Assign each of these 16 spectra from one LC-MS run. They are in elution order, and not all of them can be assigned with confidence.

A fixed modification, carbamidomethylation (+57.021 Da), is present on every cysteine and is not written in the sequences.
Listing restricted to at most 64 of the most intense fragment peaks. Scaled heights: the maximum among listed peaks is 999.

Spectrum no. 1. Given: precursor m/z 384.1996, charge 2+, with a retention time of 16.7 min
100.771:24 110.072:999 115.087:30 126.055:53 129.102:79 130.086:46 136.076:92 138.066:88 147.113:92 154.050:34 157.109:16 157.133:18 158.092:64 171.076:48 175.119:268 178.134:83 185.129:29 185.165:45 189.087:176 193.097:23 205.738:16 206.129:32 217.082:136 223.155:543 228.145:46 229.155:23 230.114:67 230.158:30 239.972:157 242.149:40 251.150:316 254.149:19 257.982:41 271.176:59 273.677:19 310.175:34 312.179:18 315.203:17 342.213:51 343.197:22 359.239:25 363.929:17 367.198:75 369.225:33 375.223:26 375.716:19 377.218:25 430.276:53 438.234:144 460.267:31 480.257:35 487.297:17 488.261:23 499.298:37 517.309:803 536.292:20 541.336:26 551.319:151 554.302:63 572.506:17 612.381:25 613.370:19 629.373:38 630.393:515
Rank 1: SEIAGYK, secure, 99%
Fragment ions: a(2) at 189.09; y(5) at 551.32; y(4) at 438.23; b(2) at 217.08; y(1) at 147.11; immonium Y at 136.08; y(1)-H2O at 129.10; y(3) at 367.20; y(1)-NH3 at 130.09; y(2) at 310.18

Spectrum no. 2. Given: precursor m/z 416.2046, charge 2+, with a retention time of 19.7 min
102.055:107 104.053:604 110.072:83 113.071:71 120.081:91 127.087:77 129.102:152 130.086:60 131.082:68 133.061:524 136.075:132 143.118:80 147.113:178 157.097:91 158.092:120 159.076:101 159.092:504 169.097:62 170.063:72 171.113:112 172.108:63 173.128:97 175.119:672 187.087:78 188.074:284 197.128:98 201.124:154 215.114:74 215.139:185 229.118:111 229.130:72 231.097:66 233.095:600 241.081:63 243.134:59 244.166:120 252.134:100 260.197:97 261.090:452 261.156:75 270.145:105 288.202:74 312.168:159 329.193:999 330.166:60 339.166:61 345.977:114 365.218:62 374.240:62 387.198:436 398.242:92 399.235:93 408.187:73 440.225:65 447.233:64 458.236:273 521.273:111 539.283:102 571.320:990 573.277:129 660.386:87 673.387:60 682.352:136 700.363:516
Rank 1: MEIEPGR, secure, 99%
Source protein: ESX-5 secretion system ATPase EccB5 (eccB5, P9WNQ9)
Fragment ions: y(3) at 329.19; y(5) at 571.32; y(1) at 175.12; immonium M at 104.05; a(2) at 233.10; y(6) at 700.36; b(2) at 261.09; y(4) at 458.24; int(EI-CO) at 215.14; y(3)-NH3 at 312.17; y(6)-H2O at 682.35; y(1)-NH3 at 158.09; immonium E at 102.06; y(2)-NH3 at 215.11; y(4)-H2O at 440.23; int(EI) at 243.13

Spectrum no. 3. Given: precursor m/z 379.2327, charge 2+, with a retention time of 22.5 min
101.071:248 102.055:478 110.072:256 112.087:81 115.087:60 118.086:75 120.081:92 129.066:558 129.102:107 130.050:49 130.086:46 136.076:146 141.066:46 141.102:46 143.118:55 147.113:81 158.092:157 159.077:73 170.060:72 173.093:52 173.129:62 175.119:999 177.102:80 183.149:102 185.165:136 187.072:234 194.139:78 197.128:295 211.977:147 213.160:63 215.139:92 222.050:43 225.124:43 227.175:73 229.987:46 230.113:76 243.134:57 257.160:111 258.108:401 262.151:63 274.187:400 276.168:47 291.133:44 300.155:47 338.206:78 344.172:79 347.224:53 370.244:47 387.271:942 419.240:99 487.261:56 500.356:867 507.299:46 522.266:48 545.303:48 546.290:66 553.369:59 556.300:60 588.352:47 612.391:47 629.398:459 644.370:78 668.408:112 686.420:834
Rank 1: AGEILVR, secure, 99%
Source protein: Large ribosomal subunit protein bL27 (rpmA, P9WHB3)
Fragment ions: y(1) at 175.12; y(3) at 387.27; y(4) at 500.36; y(6) at 686.42; b(2) at 129.07; immonium E at 102.06; y(5) at 629.40; b(3) at 258.11; y(2) at 274.19; a(2) at 101.07; int(GE) at 187.07; y(1)-NH3 at 158.09; int(LV-CO) at 185.17; y(6)-H2O at 668.41; y(2)-NH3 at 257.16; int(EI-CO) at 215.14; immonium R-NH3 at 112.09; a(3) at 230.11; int(GE-CO) at 159.08; int(IL) at 227.18; int(LV) at 213.16; int(EI) at 243.13; y(3)-NH3 at 370.24; int(GEI) at 300.16; int(EI-H2O) at 225.12

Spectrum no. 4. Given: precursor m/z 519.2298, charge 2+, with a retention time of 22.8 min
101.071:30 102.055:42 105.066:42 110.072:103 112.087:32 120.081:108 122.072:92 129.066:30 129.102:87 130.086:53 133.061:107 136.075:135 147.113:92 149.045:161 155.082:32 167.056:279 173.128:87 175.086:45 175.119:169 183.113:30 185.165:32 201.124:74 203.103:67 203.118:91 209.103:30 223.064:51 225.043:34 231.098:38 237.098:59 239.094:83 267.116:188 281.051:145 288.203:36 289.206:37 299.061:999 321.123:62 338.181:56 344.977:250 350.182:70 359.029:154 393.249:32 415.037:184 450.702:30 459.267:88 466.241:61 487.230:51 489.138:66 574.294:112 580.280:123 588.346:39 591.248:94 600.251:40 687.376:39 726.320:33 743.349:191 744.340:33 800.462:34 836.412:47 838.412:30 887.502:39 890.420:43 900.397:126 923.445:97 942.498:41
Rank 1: M[+15.9949]FYNQYR, secure, 99%
Source protein: MPT51/MPB51 antigen (mpt51, P9WQN7)
Fragment ions: y(5) at 743.35; a(2) at 267.12; y(1) at 175.12; immonium Y at 136.08; y(4) at 580.28; immonium F at 120.08; y(3) at 466.24; y(2) at 338.18; precursor-CH4SO²⁺ at 487.23; y(6) at 890.42; y(5)-NH3 at 726.32; immonium R-NH3 at 112.09; immonium Q at 101.07

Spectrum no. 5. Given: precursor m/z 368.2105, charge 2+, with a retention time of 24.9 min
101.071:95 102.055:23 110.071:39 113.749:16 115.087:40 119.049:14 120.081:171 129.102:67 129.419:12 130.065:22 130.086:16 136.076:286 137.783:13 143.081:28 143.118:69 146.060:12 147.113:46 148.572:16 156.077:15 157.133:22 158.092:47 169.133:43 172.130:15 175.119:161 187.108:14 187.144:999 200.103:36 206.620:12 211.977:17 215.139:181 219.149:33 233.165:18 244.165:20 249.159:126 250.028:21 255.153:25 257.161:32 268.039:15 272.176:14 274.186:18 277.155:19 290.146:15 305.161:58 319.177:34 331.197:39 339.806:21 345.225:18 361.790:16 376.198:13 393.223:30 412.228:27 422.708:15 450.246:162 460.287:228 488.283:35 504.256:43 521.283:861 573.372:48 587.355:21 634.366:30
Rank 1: TLAGAFR, secure, 99%
Source protein: Type II NADH:quinone oxidoreductase NdhA (ndhA, P95200)
Fragment ions: a(2) at 187.14; y(5) at 521.28; b(2) at 215.14; immonium F at 120.08; y(4) at 450.25; y(1) at 175.12; y(2)-NH3 at 305.16; y(1)-NH3 at 158.09; y(5)-NH3 at 504.26; int(AGA) at 200.10; y(6) at 634.37; y(3) at 393.22; y(3)-NH3 at 376.20

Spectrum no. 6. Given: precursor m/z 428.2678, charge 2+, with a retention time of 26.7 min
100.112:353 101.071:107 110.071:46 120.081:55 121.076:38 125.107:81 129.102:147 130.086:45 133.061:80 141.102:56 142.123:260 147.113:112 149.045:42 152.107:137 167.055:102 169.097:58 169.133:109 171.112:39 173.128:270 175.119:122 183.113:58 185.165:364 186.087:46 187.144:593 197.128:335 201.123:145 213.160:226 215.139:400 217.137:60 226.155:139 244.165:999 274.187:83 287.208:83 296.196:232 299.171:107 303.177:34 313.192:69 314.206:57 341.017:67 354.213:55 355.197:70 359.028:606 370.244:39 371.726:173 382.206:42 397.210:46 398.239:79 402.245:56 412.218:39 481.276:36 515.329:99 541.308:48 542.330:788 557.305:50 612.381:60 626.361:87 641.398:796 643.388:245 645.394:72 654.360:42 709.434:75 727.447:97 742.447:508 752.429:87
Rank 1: QGLTVLPK, uncertain, 40%
Fragment ions: y(2) at 244.17; y(1)-H2O at 129.10; y(2)-H2O at 226.16; y(1) at 147.11; a(1) at 101.07; b(3) at 299.17; b(7) at 709.43; b(2) at 186.09; y(1)-NH3 at 130.09; b(4)-H2O at 382.21; b(5)-H2O at 481.28

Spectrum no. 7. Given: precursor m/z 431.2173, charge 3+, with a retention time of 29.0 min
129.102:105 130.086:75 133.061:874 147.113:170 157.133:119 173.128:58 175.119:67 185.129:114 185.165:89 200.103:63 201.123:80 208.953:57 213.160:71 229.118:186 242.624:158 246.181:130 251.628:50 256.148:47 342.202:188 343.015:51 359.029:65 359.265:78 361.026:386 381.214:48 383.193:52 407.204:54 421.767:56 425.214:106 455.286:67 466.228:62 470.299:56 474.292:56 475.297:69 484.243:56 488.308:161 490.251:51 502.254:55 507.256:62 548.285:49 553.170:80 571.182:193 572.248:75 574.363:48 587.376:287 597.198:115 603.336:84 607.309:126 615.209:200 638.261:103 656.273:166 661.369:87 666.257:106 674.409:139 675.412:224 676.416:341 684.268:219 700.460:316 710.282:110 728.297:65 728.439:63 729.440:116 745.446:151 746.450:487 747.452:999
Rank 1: THSVM[+15.9949]LPESFK, probable, 90%
Source protein: Broad-specificity linear acyl-CoA dehydrogenase FadE5 (fadE5, O53666)
Fragment ions: y(1) at 147.11; y(5) at 607.31; b(4) at 425.21; y(1)-H2O at 129.10; y(1)-NH3 at 130.09; b(5) at 572.25; b(4)-H2O at 407.20; y(3) at 381.21

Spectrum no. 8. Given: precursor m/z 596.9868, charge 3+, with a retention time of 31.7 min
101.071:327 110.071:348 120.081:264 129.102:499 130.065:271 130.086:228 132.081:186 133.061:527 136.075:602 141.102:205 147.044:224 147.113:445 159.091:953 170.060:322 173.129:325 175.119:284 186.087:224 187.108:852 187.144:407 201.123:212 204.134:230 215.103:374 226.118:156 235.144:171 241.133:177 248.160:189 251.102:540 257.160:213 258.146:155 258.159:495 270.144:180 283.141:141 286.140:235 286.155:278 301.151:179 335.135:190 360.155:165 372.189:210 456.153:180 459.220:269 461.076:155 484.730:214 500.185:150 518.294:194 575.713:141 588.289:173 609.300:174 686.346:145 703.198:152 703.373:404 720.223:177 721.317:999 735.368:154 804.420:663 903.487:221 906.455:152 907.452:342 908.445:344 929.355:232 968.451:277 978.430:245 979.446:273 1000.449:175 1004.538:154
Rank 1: QTLQGASVTVTGQGNSLK, probable, 90%
Source protein: Immunogenic protein MPT70 (mpt70, P9WNF5)
Fragment ions: y(8) at 804.42; y(1)-H2O at 129.10; y(1) at 147.11; y(7) at 703.37; a(1) at 101.07; y(1)-NH3 at 130.09; y(9) at 903.49; y(5) at 518.29; y(10) at 1004.54; b(7) at 686.35

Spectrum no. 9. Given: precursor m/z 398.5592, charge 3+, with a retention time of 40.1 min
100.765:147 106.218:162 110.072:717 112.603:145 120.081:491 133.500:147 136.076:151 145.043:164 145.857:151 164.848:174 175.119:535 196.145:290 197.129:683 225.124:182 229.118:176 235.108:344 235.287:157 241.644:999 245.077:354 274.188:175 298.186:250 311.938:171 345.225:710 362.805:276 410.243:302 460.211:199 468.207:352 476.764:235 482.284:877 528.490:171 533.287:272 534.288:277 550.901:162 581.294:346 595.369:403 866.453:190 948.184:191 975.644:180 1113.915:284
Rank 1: QLDELLHAVR, secure, 99%
Source protein: Alanine racemase (alr, P9WQA9)
Fragment ions: y(4)²⁺ at 241.64; y(4) at 482.28; immonium H at 110.07; y(3) at 345.23; y(1) at 175.12; y(5) at 595.37; int(DE) at 245.08; b(4)-H2O at 468.21; b(5)-H2O at 581.29; y(7)-H2O²⁺ at 410.24; y(5)²⁺ at 298.19; y(8)²⁺ at 476.76; b(2)-NH3 at 225.12; int(LD) at 229.12; y(2) at 274.19

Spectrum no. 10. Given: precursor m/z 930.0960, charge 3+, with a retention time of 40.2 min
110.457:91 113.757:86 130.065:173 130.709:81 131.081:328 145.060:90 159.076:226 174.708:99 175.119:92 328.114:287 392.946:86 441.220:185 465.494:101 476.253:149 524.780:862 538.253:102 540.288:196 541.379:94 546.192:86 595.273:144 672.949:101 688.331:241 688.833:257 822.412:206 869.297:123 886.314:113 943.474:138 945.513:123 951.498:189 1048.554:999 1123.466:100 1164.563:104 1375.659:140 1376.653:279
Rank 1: SASGDDNDAALEGPLPDDPPNTVVHER, probable, 90%
Source protein: Ribonuclease E (rne, P71905)
Fragment ions: y(9) at 1048.55; y(9)²⁺ at 524.78; a(2) at 131.08; int(PDD) at 328.11; y(12)²⁺ isotope at 688.83; y(12)²⁺ at 688.33; b(2) at 159.08; y(4) at 540.29; y(8) at 951.50; y(3) at 441.22; y(8)²⁺ at 476.25; y(12) at 1375.66; b(10)-H2O at 886.31; int(PLPDD) at 538.25; y(1) at 175.12; int(SG) at 145.06

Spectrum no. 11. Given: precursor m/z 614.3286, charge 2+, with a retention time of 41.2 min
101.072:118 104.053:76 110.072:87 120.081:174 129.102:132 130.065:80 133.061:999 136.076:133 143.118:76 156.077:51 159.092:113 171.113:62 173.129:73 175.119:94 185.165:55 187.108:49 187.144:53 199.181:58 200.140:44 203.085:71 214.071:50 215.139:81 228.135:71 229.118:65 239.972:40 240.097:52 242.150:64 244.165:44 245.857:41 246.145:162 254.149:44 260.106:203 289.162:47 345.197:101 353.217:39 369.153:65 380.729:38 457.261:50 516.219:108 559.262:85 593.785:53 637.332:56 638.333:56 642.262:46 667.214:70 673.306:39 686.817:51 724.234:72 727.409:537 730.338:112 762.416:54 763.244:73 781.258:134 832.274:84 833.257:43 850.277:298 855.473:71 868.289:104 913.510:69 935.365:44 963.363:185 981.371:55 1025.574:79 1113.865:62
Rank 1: MAGLQPLVEGGR, secure, 99%
Source protein: Steroid 3-ketoacyl-CoA thiolase FadA6 (fadA6, I6XHJ3)
Fragment ions: y(7) at 727.41; b(3) at 260.11; immonium Q at 101.07; y(1) at 175.12; y(10) at 1025.57; immonium M at 104.05; b(2) at 203.09; y(8) at 855.47; y(3) at 289.16

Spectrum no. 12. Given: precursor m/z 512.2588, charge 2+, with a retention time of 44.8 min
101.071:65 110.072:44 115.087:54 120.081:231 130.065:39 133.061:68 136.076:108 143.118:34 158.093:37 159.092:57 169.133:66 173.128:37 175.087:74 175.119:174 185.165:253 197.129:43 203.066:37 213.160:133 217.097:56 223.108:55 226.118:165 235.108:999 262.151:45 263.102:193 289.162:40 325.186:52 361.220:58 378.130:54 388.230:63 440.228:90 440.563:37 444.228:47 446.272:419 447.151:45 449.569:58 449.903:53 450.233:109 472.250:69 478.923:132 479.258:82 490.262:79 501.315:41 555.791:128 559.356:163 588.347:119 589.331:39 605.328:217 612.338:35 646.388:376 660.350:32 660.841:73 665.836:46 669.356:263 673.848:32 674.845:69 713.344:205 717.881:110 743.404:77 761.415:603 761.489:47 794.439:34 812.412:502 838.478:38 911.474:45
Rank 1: DFDSLGTLR, probable, 90%
Source protein: DNA topoisomerase 1 (topA, P9WG49)
Fragment ions: a(2) at 235.11; y(7) at 761.42; y(4) at 446.27; y(6) at 646.39; immonium F at 120.08; b(2) at 263.10; y(1) at 175.12; y(5) at 559.36; y(7)-H2O at 743.40; b(3) at 378.13; b(4)-H2O at 447.15; y(1)-NH3 at 158.09; int(DS) at 203.07

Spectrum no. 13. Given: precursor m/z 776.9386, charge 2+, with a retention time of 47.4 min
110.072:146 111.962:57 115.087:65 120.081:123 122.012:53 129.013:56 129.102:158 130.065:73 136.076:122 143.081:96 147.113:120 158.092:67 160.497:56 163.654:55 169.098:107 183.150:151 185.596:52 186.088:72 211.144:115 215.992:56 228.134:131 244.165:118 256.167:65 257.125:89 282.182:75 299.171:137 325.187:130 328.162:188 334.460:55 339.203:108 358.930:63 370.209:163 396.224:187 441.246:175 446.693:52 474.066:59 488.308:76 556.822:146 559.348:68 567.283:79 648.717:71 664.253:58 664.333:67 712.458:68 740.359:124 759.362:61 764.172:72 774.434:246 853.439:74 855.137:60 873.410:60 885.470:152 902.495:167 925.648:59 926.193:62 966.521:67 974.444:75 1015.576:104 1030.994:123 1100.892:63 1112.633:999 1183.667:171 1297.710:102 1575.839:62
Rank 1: AALNAPIQGSAADIIK, secure, 99%
Source protein: DNA polymerase I (polA, P9WNU5)
Fragment ions: y(11) at 1112.63; y(8) at 774.43; int(LNAP) at 396.22; b(5) at 441.25; y(12) at 1183.67; y(9) at 902.50; b(4) at 370.21; y(1)-H2O at 129.10; y(9)-NH3 at 885.47; int(PI-CO) at 183.15; y(11)²⁺ at 556.82; int(ALN) at 299.17; int(LN) at 228.13; y(1) at 147.11; int(PI) at 211.14; int(PIQ) at 339.20; int(AP) at 169.10; y(10) at 1015.58; y(13) at 1297.71; b(2) at 143.08; y(4) at 488.31; int(API) at 282.18; int(NA) at 186.09; y(5) at 559.35; int(NA-CO) at 158.09; a(2) at 115.09; b(3) at 256.17

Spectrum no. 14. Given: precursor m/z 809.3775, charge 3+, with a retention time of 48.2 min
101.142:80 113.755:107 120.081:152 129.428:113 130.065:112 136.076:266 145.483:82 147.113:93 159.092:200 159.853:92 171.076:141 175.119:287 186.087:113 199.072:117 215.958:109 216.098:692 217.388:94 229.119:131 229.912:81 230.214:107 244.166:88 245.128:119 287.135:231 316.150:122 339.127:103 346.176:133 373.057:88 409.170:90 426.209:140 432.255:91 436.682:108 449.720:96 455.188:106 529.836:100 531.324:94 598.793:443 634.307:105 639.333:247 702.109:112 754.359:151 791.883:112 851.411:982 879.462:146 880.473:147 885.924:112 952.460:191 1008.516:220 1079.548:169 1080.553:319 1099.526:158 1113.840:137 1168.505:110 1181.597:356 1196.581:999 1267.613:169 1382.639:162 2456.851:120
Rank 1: TNANADAWSIDAPFTPDQQAHR, secure, 99%
Source protein: Possible protease IV SppA (Endopeptidase IV) (Signal peptide peptidase) (sppA, P95072)
Fragment ions: y(10) at 1196.58; y(7) at 851.41; b(2) at 216.10; y(10)²⁺ at 598.79; y(1) at 175.12; y(5) at 639.33; b(3) at 287.14; immonium W at 159.09; y(8) at 952.46; y(11) at 1267.61; y(12) at 1382.64; y(9) at 1099.53; immonium F at 120.08; y(6) at 754.36; y(7)²⁺ at 426.21; int(PFT) at 346.18; int(ID) at 229.12; int(SID) at 316.15; int(PF) at 245.13; b(2)-NH3 at 199.07; int(NA) at 186.09; y(14)²⁺ at 791.88; b(5)-NH3 at 455.19; y(11)²⁺ at 634.31

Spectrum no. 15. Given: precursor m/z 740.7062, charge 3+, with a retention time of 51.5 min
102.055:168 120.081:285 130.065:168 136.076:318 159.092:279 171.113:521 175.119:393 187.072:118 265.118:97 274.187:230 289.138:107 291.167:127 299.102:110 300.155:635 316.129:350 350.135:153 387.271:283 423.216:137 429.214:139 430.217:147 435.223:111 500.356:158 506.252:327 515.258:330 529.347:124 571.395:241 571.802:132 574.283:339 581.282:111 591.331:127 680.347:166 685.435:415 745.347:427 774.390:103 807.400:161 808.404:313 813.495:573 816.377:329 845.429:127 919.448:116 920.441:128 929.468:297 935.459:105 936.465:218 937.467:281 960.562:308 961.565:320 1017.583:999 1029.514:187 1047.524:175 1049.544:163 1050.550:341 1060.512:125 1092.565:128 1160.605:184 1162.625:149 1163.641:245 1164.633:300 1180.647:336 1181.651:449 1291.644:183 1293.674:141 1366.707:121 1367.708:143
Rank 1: RFNDLQATTLMLAGNPADSGK, probable, 90%
Source protein: ESX-3 secretion system protein EccC3 (eccC3, P9WNA9)
Fragment ions: y(8) at 745.35; y(6) at 574.28; b(9)-H2O²⁺ at 515.26; y(9) at 816.38; y(10) at 929.47; immonium F at 120.08; b(9)-H2O at 1029.51; b(10) at 1160.61; b(11) at 1291.64; b(9) at 1047.52; b(7)²⁺ at 423.22; b(10)-H2O²⁺ at 571.80; y(3) at 291.17; b(7) at 845.43; y(11) at 1060.51; b(6) at 774.39
Likely interfering peptide: LGEYGFQNALIVR, charge 2, m/z 740.40; its peaks: b(2) at 171.11; y(1) at 175.12; y(2) at 274.19; b(3) at 300.16; y(3) at 387.27; y(4) at 500.36; y(5) at 571.40; y(6) at 685.44; y(7) at 813.50; y(8) at 960.56; y(9) at 1017.58; y(10) at 1180.65; y(12) at 1366.71

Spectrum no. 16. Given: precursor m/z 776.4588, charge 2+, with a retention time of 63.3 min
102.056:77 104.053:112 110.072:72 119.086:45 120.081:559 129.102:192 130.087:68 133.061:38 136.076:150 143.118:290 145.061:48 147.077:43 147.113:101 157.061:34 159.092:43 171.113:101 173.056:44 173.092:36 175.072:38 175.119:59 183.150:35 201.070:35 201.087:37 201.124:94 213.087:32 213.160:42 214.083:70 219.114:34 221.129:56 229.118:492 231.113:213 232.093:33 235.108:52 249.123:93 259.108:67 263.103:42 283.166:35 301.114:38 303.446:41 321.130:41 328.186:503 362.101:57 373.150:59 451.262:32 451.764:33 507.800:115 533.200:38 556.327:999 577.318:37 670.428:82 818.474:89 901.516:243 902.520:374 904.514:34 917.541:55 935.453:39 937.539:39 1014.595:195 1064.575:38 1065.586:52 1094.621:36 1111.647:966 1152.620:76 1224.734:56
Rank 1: DIVLPPVGTATTLVR, probable, 95%
Source protein: Lipase LipV (lipV, L0TC47)
Fragment ions: y(11)²⁺ at 556.33; y(11) at 1111.65; b(3) at 328.19; b(2) at 229.12; y(10) at 1014.60; y(10)²⁺ at 507.80; a(2) at 201.12; y(8) at 818.47; y(1) at 175.12; y(12) at 1224.73; y(9) at 917.54; int(IV) at 213.16; y(11)-NH3 at 1094.62; int(TA) at 173.09

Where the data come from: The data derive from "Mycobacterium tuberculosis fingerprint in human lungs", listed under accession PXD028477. Species in the dataset: Homo sapiens and Mycobacterium tuberculosis H37Rv. Sample details: material: exhaled breath condensate; extract: total protein, trypsin digest. Digestion of the proteins employed trypsin. MS/MS acquired on Q Exactive HF-X.